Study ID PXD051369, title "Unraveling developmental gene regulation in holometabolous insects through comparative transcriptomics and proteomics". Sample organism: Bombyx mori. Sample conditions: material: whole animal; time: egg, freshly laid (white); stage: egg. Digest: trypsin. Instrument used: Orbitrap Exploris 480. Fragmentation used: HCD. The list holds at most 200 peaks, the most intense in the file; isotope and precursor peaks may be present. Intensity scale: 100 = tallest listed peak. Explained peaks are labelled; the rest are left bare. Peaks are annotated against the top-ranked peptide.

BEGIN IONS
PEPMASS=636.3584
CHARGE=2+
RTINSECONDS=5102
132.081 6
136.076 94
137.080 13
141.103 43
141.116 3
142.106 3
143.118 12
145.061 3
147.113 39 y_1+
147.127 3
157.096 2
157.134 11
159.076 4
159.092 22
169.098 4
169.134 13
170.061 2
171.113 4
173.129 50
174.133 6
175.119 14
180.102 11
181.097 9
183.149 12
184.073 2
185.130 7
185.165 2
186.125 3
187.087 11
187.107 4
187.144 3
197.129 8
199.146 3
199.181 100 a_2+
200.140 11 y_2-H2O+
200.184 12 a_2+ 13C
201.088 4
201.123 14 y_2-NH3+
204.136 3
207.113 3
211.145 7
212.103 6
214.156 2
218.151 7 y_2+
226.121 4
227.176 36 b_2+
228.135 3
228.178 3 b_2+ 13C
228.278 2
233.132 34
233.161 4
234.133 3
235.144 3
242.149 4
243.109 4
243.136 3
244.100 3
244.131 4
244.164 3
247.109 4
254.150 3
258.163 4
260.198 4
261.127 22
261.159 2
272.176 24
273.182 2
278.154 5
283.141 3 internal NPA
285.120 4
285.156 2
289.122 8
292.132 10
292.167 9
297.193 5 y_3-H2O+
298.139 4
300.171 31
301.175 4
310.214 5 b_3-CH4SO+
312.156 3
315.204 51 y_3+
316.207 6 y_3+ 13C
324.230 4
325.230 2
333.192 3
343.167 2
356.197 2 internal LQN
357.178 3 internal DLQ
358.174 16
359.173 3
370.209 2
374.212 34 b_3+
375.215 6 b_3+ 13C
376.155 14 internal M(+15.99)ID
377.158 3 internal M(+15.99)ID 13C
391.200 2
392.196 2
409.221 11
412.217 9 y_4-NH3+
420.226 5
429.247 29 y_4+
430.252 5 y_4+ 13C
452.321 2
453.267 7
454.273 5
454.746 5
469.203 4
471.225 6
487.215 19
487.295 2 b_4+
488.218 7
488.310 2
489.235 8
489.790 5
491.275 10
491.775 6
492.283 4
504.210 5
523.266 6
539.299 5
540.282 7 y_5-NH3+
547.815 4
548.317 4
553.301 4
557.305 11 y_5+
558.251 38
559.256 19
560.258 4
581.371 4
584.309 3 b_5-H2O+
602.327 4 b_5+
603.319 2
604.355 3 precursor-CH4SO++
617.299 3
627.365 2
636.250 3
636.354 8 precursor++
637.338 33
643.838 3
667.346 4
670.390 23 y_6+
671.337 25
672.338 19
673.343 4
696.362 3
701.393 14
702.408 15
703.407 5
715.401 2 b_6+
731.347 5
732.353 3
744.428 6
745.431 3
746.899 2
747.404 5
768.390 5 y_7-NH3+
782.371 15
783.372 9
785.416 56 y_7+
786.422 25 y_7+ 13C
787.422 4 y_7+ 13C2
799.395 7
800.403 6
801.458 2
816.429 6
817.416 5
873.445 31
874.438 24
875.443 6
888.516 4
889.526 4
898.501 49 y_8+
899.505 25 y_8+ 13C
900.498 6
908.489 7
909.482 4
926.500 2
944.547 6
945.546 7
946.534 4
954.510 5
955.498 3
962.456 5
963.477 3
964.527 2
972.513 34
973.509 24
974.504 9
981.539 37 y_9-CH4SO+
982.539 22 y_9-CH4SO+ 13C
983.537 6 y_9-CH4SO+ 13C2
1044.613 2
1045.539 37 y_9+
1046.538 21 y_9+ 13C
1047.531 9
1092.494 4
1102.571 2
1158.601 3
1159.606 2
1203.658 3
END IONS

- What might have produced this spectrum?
  LIM(+15.99)IDLQNPAK (confidence 99%)

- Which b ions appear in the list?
  b2, b3, b4, b5 and b6.